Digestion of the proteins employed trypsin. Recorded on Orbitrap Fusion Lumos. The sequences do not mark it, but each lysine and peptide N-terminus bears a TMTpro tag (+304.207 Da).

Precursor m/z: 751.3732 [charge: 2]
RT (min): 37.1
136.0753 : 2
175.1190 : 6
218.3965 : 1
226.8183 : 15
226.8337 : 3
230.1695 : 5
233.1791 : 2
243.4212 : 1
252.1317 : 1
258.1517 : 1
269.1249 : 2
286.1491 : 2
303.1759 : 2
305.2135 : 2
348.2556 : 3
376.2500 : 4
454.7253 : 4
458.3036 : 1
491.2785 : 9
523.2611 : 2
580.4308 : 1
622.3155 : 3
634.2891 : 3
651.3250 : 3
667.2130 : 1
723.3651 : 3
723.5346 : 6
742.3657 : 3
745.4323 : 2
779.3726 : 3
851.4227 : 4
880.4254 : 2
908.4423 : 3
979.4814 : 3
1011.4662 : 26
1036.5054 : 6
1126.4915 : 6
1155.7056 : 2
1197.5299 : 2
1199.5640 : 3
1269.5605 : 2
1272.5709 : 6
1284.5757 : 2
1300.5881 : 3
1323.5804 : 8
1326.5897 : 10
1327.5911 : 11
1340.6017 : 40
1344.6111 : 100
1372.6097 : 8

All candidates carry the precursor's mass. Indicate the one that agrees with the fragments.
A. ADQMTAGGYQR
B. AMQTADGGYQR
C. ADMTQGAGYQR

It's C: ADMTQGAGYQR.

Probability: 0.99
Fragment matches:
* 175.1190 = y1
* 303.1759 = y2
* 523.2611 = y4
* 651.3250 = y6
* 779.3726 = y7
* 880.4254 = y8
* 1011.4662 = y9
* 1126.4915 = y10
* 376.2500 = b1
* 491.2785 = b2
* 622.3155 = b3
* 723.3651 = b4
* 851.4227 = b5
* 908.4423 = b6
* 979.4814 = b7
* 1036.5054 = b8
* 1199.5640 = b9
* 286.1491 = y2-NH3
* 634.2891 = y6-NH3
* 348.2556 = a1
* 742.3657 = parent-H2O(2+)
* 136.0753 = immonium Y
* 305.2135 = intact tag